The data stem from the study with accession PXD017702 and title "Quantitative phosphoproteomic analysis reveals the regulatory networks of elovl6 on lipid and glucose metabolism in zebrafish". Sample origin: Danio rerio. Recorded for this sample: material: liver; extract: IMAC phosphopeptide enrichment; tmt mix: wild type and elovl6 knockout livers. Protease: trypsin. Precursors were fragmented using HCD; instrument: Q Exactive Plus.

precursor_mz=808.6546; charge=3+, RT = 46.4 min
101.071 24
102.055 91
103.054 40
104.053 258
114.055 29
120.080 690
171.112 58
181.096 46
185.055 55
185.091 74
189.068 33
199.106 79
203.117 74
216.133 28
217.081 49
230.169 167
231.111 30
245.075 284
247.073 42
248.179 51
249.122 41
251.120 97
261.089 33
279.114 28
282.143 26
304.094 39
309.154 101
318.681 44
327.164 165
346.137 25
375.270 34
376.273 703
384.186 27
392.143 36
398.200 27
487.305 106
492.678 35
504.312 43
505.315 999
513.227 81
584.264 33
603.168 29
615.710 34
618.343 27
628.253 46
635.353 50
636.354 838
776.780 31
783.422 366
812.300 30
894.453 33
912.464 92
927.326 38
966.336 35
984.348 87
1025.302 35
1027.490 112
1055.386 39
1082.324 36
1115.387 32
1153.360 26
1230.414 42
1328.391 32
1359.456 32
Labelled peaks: [(505.315, "y2"), (636.354, "y3"), (376.273, "y1"), (120.080, "imm. F"), (783.422, "y4"), (245.075, "internal-ED"), (104.053, "imm. M"), (230.169, "intact tag"), (327.164, "internal-PTQ"), (1027.490, "y6"), (487.305, "y2-H2O"), (309.154, "internal-PTQ-H2O"), (251.120, "internal-FM-CO"), (912.464, "y5"), (102.055, "imm. E"), (513.227, "internal-PTQGE"), (199.106, "internal-PT"), (185.091, "b2"), (171.112, "internal-PT-CO"), (217.081, "internal-ED-CO"), (628.253, "internal-PTQGED"), (181.096, "internal-PT-H2O"), (318.681, "y3^2"), (247.073, "internal-MD"), (304.094, "internal-DGM"), (392.143, "internal-DEF"), (189.068, "internal-GM"), (261.089, "internal-ME"), (894.453, "y5-H2O"), (114.055, "b1"), (279.114, "internal-FM"), (398.200, "internal-APTQ"), (384.186, "internal-PTQG"), (618.343, "y3-H2O"), (282.143, "b3"), (101.071, "imm. Q")]
What it could be:
1. (+42.01)-AAPTQGEDS(+79.97)DDGMDEFMEK(+229.16) - 75%
2. (+42.01)-AAPT(+79.97)QGEDSDDGMDEFMEK(+229.16) - 25%
The peaks do not settle the modification site.
From protein: Tetratricopeptide repeat domain 4 (ttc4, Q6IQE3) | Organism: Danio rerio | Neutral mass: 2422.942 Da